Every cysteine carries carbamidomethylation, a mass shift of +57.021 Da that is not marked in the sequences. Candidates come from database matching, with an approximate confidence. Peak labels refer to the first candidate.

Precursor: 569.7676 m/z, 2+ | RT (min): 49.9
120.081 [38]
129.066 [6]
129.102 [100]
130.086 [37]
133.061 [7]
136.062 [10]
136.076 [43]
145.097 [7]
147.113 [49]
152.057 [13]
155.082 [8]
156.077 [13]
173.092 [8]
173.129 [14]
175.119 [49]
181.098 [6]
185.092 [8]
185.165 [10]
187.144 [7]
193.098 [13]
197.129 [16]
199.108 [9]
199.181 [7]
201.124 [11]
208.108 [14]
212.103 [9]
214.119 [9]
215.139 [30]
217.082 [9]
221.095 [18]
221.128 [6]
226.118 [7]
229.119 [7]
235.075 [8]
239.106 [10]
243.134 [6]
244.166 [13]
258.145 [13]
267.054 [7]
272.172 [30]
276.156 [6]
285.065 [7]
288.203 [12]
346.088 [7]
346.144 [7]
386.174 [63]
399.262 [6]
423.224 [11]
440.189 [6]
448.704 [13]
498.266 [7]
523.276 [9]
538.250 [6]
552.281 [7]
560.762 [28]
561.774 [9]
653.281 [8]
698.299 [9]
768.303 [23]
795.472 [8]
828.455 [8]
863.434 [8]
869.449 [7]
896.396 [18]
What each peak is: y1 (147.113), y2 (276.156), y3 (423.224), y4 (538.250), y5 (653.281), y6 (768.303), y7 (896.396), y7^2 (448.704), b2 (243.134), y1-H2O (129.102), y1-NH3 (130.086), y2-H2O (258.145), y7-NH3^2 (440.189), b6-H2O (698.299), a2 (215.139), p-H2O^2 (560.762), int. DDD (346.088), imm. F (120.081)
Best match: ELKDDDFEK
Assignment confidence: near certain
Mods: none; Monoisotopic mass: 1137.5190 Da; Error: +1.5 ppm; Protein: Dual specificity mitogen-activated protein kinase kinase 1 (MAP2K1, Q02750); Taxon: Homo sapiens; Termini: one end was not made by the enzyme

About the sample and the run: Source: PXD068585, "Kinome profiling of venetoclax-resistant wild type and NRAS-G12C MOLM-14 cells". The specimen is from Homo sapiens. The study asks how acute myeloid leukemia cells become resistant to venetoclax and gilteritinib, with RAS pathway stimulation as the suspected cause. Kinome profiling by multiplexed kinase inhibitor bead enrichment compared MOLM-14 cells with wild type or G12C-mutant NRAS, either treatment-naive or venetoclax resistant. Recorded for this sample: strain: MOLM-14; material: cells; genotype: NRAS G12C; extract: multiplexed kinase inhibitor bead enrichment. The sample was digested using trypsin. Fragment spectra were generated by HCD and measured on Q Exactive HF.